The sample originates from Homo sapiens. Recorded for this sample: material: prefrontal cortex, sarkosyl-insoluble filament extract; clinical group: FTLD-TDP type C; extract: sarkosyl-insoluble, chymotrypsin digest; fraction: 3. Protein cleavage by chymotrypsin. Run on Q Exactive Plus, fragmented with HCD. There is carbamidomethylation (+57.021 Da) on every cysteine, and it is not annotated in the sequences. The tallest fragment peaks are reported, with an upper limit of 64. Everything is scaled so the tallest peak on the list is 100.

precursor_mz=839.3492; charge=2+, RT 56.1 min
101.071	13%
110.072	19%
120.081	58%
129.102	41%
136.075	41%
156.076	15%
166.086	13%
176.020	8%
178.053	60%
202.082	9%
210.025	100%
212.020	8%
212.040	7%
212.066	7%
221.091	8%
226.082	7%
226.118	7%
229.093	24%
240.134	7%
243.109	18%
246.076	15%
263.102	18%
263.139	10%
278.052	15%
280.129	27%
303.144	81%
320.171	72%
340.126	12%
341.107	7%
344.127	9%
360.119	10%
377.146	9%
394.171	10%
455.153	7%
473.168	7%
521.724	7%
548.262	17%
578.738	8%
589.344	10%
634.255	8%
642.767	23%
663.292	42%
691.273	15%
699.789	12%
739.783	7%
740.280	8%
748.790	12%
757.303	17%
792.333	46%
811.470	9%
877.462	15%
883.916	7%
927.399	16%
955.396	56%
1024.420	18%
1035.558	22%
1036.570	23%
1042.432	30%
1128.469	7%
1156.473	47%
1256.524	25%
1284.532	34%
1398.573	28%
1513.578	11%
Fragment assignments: {"y1 +F": 166.086, "y2 +N": 280.129, "y3 +N": 394.171, "b2 +YR": 320.171, "b4 +PM": 548.262, "b5 +D": 663.292, "b6 +E": 792.333, "b7 +Y": 955.396, "b8 +S": 1042.432, "b9 +N": 1156.473, "b9++": 578.738, "b10 +Q": 1284.532, "b10++": 642.767, "b11 +N": 1398.573, "b11++": 699.789, "y2-NH3": 263.102, "y3-NH3": 377.146, "b2-NH3": 303.144, "b8-H2O": 1024.420, "b10-NH3++": 634.255, "b11-NH3++": 691.273, "a7": 927.399, "a9": 1128.469, "internal-SN": 202.082, "internal-NN": 229.093, "internal-NQ": 243.109, "internal-PMD": 344.127, "internal-PMDE": 473.168, "immonium Q": 101.071, "immonium F": 120.081, "immonium Y": 136.075}
First choice: YRPMDEYSNQNNF
Chance of being right: 0.99
PTMs: none
Precursor mass error: -3.0 ppm
Matched intensity: 60%
Cleavages seen: 10 of 12
Precursor neutral mass: 1676.684 Da
Order taken from the database: Y1-R2, P3-M4